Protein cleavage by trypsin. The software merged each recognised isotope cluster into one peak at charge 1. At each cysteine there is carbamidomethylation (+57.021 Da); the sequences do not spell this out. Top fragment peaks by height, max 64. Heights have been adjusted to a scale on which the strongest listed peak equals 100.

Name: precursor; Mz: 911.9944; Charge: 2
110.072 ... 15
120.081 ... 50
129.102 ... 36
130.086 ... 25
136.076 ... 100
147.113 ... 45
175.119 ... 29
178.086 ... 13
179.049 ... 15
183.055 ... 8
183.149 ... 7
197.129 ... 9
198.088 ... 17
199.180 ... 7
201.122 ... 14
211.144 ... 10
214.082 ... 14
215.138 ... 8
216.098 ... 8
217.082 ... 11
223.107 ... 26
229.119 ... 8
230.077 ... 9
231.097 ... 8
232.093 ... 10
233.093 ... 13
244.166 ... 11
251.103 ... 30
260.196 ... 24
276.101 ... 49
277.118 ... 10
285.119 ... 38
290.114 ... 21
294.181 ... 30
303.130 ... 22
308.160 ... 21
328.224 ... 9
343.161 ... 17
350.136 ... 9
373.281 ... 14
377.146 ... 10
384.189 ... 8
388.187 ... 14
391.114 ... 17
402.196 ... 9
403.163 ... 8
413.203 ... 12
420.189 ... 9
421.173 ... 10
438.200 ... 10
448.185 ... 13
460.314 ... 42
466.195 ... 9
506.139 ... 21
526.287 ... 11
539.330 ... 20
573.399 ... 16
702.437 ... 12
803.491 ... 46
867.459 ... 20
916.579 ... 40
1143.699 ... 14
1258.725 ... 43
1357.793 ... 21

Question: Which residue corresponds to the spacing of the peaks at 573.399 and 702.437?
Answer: Here the gap is 129.038, a match for glutamate (E) with its residue mass of 129.043.

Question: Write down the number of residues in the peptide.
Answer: 17 residues.

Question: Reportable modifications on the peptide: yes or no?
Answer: No, none to report.

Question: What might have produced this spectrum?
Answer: YSGSAVDNLITEISLLK
Match confidence: 0.99
Lower-ranked matches: none found

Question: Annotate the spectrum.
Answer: 129.102 -> y1-H2O; 130.086 -> y1-NH3; 136.076 -> imm Y; 147.113 -> y1; 197.129 -> int. IT-H2O; 198.088 -> int. GSA-H2O; 201.122 -> int. IS; 214.082 -> int. SGS-H2O; 215.138 -> int. IT; 216.098 -> int. GSA; 223.107 -> a2; 230.077 -> int. DN; 231.097 -> int. TE; 232.093 -> int. SGS; 233.093 -> b2-H2O; 251.103 -> b2; 260.196 -> y2; 290.114 -> b3-H2O; 303.130 -> int. SGSA; 328.224 -> int. LIT; 343.161 -> int. DNL; 373.281 -> y3; 377.146 -> b4-H2O; 438.200 -> a5; 448.185 -> b5-H2O; 460.314 -> y4; 466.195 -> b5; 573.399 -> y5; 702.437 -> y6; 803.491 -> y7; 916.579 -> y8; 1143.699 -> y10; 1258.725 -> y11; 1357.793 -> y12

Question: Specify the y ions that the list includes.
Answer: y1, y2, y3, y4, y5, y6, y7, y8, y10, y11 and y12.